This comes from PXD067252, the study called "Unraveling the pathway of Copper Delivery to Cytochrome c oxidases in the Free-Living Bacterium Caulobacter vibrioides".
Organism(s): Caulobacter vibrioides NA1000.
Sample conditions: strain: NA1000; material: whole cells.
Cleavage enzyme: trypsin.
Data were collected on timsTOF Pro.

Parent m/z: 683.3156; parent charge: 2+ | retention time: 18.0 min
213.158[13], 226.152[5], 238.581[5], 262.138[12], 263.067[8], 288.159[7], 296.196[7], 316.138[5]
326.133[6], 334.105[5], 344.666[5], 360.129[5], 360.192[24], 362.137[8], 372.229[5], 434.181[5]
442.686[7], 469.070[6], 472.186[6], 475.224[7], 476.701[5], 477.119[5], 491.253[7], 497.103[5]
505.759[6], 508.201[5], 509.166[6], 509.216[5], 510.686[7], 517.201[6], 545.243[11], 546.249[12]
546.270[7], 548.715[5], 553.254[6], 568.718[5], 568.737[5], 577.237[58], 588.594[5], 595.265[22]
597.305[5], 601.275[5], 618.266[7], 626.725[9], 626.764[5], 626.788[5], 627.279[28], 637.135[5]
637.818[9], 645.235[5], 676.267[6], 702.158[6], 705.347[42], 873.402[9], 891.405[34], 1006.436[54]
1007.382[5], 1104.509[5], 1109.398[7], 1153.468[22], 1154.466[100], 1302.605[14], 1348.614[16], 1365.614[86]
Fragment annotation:
* 213.158 = b2
* 262.138 = y2
* 296.196 = b3-CH4SO
* 344.666 = y6-NH3^2
* 360.192 = b3
* 362.137 = internal-VM(ox)D
* 475.224 = b4
* 568.718 = y10-NH3^2
* 577.237 = y10^2
* 618.266 = y11-NH3^2
* 626.764 = y11^2
* 705.347 = y6
* 873.402 = y8-H2O
* 891.405 = y8
* 1006.436 = y9
* 1104.509 = b10
* 1153.468 = y10
* 1365.614 = precursor
Match: LVM(ox)DGENTEVDK
Match confidence: 0.99
Modifications: oxidation on M3 | Formula: C55H92N14O24S | Explained intensity: 48% | Bond coverage: 6 of 11 | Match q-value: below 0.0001 | Source protein: Chemotaxis protein CheA (cheAI, A0A0H3C5E9) | Protein positions: 451-462 | Measured neutral mass: 1364.617 Da | Stretches of unproven order: G5-E6, N7-V10, D11-K12